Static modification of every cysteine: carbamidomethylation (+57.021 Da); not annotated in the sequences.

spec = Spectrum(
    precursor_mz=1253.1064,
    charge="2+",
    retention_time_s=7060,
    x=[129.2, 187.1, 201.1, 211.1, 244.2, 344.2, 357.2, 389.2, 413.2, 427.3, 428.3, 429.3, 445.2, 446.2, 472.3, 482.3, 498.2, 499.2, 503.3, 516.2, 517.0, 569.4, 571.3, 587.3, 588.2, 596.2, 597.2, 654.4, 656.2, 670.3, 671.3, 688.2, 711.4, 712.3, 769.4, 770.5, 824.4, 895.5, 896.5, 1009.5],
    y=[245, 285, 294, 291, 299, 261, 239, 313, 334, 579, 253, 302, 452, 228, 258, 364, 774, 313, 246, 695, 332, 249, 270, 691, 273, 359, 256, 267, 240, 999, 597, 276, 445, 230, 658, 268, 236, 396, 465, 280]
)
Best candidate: unknown

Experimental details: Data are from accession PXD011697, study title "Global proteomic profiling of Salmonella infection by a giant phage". Organism: Salmonella phage SPN3US. Conditions of this sample: material: cells; medium: M9CA medium with glucose. Protein cleavage by trypsin. Spectrometer: Orbitrap Fusion Lumos. Fragment m/z values are accurate only to about 0.5.